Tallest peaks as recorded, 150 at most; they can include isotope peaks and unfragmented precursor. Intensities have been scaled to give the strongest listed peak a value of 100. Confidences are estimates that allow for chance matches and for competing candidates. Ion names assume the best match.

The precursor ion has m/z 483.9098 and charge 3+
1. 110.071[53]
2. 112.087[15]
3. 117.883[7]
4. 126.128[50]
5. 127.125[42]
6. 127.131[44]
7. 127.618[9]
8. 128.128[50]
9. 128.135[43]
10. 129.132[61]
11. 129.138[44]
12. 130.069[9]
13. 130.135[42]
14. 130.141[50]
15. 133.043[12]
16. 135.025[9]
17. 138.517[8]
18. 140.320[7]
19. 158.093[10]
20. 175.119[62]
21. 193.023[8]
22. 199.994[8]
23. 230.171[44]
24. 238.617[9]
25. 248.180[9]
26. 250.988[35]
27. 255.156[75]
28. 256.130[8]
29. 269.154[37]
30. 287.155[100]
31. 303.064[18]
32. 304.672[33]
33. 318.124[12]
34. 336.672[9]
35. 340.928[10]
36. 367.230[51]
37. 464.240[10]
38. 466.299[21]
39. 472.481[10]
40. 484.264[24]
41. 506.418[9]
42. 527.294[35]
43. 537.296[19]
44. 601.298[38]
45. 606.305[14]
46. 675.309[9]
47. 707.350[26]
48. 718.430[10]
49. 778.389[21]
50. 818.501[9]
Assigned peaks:
y1 +R: 175.119
y5: 606.305
y6 +T: 707.350
y7 +A: 778.389
b2 +(+229.16)-M(+15.99)S: 464.240
b3 +H: 601.298
b4 2+ +A: 336.672
y1-NH3: 158.093
y2-NH3: 318.124
b3-CH4SO: 537.296
Imm-H: 110.071
Imm-R-NH3: 112.087
Imm-C(cam): 133.043
intact tag: 230.171
tag reporter: 126.128
tag reporter: 127.125
tag reporter: 127.131
tag reporter: 128.128
tag reporter: 128.135
tag reporter: 129.132
tag reporter: 129.138
tag reporter: 130.135
tag reporter: 130.141
ID: (+229.16)-M(+15.99)SHAATSALC(+57.02)R
Match confidence: 99%
Next best: none
PTMs: a TMT 6/10/11-plex tag on the N-terminus, oxidation on M1 and carbamidomethylation on C10; Chemical formula: C55[13C]4H101N18[15N]O19S2; Theoretical neutral mass: 1448.7067 Da; Bonds covered: 6 of 10; Species: Homo sapiens

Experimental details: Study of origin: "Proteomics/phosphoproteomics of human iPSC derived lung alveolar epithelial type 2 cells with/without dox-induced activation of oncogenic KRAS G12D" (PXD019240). The material is from Homo sapiens. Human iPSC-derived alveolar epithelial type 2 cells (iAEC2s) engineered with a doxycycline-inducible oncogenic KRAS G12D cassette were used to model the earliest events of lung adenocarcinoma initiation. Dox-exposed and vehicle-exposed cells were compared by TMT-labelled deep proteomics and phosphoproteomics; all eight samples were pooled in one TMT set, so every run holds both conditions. Sample conditions: strain: iPSC line with NKX2-1 GFP and SFTPC tdTomato reporters; material: iPSC-derived alveolar epithelial type 2 cells; genotype: doxycycline-inducible KRAS G12D in AAVS1; extract: whole proteome; tmt mix: doxycycline vs vehicle. Cleaved with trypsin. Spectrometer: Q Exactive HF-X. Fragment peaks have been charge-reduced to 1+ wherever their charge could be determined.